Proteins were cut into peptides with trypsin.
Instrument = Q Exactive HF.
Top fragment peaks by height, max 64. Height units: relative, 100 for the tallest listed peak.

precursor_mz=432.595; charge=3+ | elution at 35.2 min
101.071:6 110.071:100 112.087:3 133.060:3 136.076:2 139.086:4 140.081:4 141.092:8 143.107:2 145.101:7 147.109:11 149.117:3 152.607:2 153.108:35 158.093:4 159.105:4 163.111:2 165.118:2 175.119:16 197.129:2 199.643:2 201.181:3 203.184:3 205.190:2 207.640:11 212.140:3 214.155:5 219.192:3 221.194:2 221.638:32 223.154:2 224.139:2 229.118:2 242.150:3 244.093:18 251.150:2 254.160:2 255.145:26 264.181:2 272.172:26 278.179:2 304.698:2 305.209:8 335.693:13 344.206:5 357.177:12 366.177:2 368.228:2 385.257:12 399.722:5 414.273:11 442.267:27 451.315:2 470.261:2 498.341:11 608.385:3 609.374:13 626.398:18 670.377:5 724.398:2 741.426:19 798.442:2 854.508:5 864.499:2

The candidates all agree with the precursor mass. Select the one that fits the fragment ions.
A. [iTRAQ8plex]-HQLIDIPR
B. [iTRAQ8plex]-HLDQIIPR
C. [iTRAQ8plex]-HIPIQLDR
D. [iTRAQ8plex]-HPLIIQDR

B - [iTRAQ8plex]-HLDQIIPR. For the b and y ions, the match counts are 6 for A, 14 for B, 6 for C and 4 for D.

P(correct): 99%
Ions assigned:
y(1) +R: 175.12
y(2) +P: 272.17
y(3) +I: 385.26
y(4) +I: 498.34
y(5) +Q: 626.40
y(6) +D: 741.43
y(7) +L: 854.51
b(1) +[iTRAQ8plex]-H: 442.27
b(1)^2+: 221.64
b(2)^2+ +L: 278.18
b(3) +D: 670.38
b(3)^2+: 335.69
b(4) +Q: 798.44
b(4)^2+: 399.72
y(1)-17: 158.09
y(2)-18: 254.16
y(2)-17: 255.15
y(3)-17: 368.23
y(5)-17: 609.37
y(6)-17: 724.40
a(1): 414.27
int(QI-28): 214.16
int(LD): 229.12
int(QI): 242.15
int(DQ): 244.09
int(LDQ): 357.18
int(LDQI): 470.26
imm Q: 101.07
imm H: 110.07
imm R-17: 112.09